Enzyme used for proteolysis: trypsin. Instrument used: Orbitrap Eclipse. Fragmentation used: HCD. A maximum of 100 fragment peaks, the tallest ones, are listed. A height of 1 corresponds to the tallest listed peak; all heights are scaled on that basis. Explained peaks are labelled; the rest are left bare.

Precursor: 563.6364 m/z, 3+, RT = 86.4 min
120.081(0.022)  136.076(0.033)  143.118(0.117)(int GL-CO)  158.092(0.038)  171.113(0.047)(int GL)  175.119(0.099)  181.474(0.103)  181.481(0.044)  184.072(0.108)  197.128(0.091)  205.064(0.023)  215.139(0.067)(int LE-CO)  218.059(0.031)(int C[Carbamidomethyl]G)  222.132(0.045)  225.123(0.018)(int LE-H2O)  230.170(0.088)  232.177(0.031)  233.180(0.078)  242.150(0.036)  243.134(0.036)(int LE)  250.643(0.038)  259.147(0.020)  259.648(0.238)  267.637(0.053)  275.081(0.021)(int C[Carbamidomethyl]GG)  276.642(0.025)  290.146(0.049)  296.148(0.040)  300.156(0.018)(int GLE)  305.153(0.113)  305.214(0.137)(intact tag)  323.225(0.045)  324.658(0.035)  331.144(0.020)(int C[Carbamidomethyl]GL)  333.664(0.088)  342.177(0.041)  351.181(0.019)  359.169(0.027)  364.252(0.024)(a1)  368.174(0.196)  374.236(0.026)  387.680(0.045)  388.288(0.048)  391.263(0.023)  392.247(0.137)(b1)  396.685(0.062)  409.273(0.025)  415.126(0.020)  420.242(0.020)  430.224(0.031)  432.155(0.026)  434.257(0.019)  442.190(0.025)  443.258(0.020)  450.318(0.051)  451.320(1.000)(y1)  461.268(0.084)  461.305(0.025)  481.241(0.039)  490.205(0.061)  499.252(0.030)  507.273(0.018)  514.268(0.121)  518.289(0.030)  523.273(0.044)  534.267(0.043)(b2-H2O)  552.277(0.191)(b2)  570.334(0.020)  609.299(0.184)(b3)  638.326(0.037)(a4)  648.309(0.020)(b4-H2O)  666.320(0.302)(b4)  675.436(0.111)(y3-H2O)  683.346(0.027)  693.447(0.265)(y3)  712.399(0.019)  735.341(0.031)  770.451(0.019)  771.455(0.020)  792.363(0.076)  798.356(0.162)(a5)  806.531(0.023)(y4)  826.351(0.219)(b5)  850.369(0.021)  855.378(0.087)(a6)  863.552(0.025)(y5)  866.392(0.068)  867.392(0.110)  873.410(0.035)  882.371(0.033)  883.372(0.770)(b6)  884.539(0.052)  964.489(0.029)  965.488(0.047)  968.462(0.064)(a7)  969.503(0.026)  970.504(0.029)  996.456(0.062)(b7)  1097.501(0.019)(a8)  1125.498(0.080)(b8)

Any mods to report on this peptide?
Yes, it has a TMTpro tag on the N-terminus, carbamidomethylation on C2, carbamidomethylation on C5 and a TMTpro tag on K10.

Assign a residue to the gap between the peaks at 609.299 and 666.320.
Delta = 57.021; match: glycine (G) (residue mass 57.021).

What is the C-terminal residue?
K (lysine).

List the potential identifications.
[TMTpro]-SC[Carbamidomethyl]GGC[Carbamidomethyl]GLEIK[TMTpro] [firm, 99%]

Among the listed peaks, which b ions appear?
b1, b2, b3, b4, b5, b6, b7 and b8.

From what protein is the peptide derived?
Actin-binding LIM protein 2 (Ablim2, Q8BL65, Mus musculus), residues 152 to 161.

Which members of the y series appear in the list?
y1, y3, y4 and y5.

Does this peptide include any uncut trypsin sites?
No site was missed.